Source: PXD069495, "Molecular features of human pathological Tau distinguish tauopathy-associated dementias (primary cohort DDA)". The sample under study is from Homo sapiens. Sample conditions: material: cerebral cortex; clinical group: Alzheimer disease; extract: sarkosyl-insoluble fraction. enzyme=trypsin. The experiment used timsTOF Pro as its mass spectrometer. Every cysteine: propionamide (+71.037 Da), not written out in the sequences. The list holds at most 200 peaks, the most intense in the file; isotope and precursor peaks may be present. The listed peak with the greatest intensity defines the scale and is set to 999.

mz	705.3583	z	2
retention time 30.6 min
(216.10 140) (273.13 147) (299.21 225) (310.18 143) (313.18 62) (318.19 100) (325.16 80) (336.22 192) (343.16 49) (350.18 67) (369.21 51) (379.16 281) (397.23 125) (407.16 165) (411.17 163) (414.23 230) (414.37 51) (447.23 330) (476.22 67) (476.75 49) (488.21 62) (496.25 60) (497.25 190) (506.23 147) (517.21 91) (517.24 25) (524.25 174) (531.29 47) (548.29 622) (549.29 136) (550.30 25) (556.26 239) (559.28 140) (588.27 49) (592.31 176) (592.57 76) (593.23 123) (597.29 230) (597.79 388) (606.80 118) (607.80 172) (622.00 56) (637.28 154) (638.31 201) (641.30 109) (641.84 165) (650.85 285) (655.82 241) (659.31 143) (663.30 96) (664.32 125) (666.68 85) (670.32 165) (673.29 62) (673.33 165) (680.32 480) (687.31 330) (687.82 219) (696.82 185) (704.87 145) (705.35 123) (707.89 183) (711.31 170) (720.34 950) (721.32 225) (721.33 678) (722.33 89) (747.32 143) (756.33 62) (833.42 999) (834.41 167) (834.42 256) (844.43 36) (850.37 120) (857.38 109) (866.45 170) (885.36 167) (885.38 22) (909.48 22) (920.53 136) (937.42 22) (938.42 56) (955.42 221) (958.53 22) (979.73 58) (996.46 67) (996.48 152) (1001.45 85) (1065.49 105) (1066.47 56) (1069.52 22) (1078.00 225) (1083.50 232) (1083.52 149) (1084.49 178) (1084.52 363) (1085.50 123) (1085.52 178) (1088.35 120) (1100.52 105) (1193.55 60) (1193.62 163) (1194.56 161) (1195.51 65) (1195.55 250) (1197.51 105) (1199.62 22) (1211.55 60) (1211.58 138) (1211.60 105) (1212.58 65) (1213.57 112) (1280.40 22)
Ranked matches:
1) VVQSYLGDTHYK (high)
PTMs: none
Monoisotopic mass: 1408.6987 Da
Precursor mass error: +2.4 ppm
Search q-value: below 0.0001
Protein match: Plasma membrane calcium-transporting ATPase 3 (ATP2B3, Q16720)
Location: 485-496
Species: Homo sapiens
Measured neutral mass: 1408.702 Da
Cleavage: one end was not made by the enzyme
What each peak is:
- 310.18: y2
- 447.23: y3
- 548.29: y4
- 663.30: y5
- 720.34: y6
- 833.42: y7
- 996.48: y8
- 1083.50: y9
- 1211.58: y10
- 655.82: y11^2
- 414.23: b4
- 1100.52: b10
- 1065.49: y9-H2O
- 1066.47: y9-NH3
- 1193.55: y10-H2O
- 1194.56: y10-NH3
- 597.29: y10-H2O^2
- 559.28: b5-H2O
- 844.43: b8-H2O
- 299.21: a3
- 705.35: precursor^2
- 379.16: internal QSY
- 549.29: y4 13C
- 834.42: y7 13C
- 1084.49: y9 13C
- 1085.50: y9 13C2
- 1212.58: y10 13C